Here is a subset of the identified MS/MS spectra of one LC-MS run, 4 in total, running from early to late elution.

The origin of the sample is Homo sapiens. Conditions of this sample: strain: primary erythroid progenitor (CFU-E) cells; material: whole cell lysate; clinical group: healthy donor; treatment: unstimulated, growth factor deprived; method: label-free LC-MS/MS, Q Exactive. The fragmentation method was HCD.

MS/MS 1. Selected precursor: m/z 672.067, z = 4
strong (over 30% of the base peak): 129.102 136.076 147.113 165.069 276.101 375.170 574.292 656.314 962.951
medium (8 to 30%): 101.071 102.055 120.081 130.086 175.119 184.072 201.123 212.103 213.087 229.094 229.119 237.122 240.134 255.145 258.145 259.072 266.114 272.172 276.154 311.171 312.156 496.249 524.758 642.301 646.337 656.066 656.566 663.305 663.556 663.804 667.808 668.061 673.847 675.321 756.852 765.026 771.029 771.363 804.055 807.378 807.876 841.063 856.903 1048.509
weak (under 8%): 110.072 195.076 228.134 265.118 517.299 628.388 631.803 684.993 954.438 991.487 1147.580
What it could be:
1. M[Oxidation]QVEEKPDVTYSDVGGC[Carbamidomethyl]KEQIEK, 99%
Fragment ions: 147.113: y1, 276.154: y2, 517.299: y4, 646.337: y5, 312.156: y7^3, 991.487: y8, 496.249: y8^2, 1048.509: y9, 524.758: y9^2, 1147.580: y10, 574.292: y10^2, 631.803: y11^2, 675.321: y12^2, 756.852: y13^2, 807.378: y14^2, 856.903: y15^2, 962.951: y17^2, 642.301: y17^3, 684.993: y18^3, 771.029: y20^3, 804.055: y21^3, 276.101: b2, 375.170: b3, 129.102: y1-18, 130.086: y1-17, 258.145: y2-18, 954.438: y17-17^2, 212.103: b2-64, 259.072: b2-17, 311.171: b3-64, 656.066: precursor-64^4, 667.808: precursor-17^4, 201.123: internal VT, 213.087: internal PD, 228.134: internal QV, 229.119: internal VE, 237.122: internal TY-28, 265.118: internal TY, 101.071: immonium Q, 102.055: immonium E, 136.076: immonium Y, 656.314: precursor-64^4 13C, 656.566: precursor-64^4 13C2, 668.061: precursor-17^4 13C, 771.363: y20^3 13C, 807.876: y14^2 13C

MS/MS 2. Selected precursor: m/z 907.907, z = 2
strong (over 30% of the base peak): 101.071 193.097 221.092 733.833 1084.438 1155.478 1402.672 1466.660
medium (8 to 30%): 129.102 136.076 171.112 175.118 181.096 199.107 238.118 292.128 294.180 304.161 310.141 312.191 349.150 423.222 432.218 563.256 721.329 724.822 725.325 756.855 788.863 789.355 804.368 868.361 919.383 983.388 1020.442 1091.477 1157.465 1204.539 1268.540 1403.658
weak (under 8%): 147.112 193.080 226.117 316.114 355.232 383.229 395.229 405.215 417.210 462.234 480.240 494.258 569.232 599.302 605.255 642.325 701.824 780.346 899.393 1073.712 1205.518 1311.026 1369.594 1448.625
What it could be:
1. GYQPTLATDM[Oxidation]GTMQER, 99%
Fragment ions: 175.118: y1, 304.161: y2, 432.218: y3, 563.256: y4, 721.329: y6, 868.361: y7, 983.388: y8, 1084.438: y9, 1155.478: y10, 1369.594: y12, 1466.660: y13, 733.833: y13^2, 221.092: b2, 349.150: b3, 804.368: y7-64, 1020.442: y9-64, 1091.477: y10-64, 569.232: y10-18^2, 724.822: y13-18^2, 725.325: y13-17^2, 788.863: y14-18^2, 789.355: y14-17^2, 642.325: b6-18, 193.097: a2, 899.393: precursor-17^2, 171.112: internal PT-28, 181.096: internal PT-18, 199.107: internal PT, 226.117: internal QP, 292.128: internal YQ, 294.180: internal PTL-18, 312.191: internal PTL, 383.229: internal PTLA, 599.302: internal PTLATD, 101.071: immonium Q, 136.076: immonium Y

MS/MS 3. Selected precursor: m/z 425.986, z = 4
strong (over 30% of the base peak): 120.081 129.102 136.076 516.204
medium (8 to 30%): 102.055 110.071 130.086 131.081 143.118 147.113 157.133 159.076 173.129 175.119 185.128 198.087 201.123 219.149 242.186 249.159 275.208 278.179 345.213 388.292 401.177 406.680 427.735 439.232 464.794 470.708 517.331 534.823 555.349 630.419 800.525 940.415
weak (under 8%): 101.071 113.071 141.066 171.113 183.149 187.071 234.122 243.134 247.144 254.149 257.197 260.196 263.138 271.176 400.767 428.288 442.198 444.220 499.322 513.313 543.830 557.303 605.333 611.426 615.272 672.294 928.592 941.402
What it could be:
1. REDDVGTGAGLLEIKK, 99%
Fragment ions: 147.113: y1, 275.208: y2, 388.292: y3, 517.331: y4, 630.419: y5, 800.525: y7, 400.767: y7^2, 464.794: y9^2, 543.830: y11^2, 401.177: b3, 516.204: b4, 615.272: b5, 672.294: b6, 129.102: y1-18, 130.086: y1-17, 257.197: y2-18, 499.322: y4-18, 534.823: y11-18^2, 406.680: b8-18^2, 442.198: b9-18^2, 940.415: b10-18, 941.402: b10-17, 470.708: b10-18^2, 102.055: immonium E

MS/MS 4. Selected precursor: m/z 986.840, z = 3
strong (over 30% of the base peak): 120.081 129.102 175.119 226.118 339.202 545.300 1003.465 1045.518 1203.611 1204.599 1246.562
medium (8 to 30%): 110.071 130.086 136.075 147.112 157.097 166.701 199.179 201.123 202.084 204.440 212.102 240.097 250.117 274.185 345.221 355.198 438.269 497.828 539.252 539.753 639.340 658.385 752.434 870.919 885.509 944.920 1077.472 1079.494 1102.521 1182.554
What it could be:
1. KEGTDSSQGIPQLVSNISAC[Carbamidomethyl]QVIAEAVR isolated at M+1, 90%
Fragment ions: 175.119: y1, 274.185: y2, 345.221: y3, 545.300: y5, 658.385: y6, 885.509: y8, 1203.611: y11, 1003.465: b10, 339.202: internal IPQ, 438.269: internal PQLV, 639.340: internal PQLVSN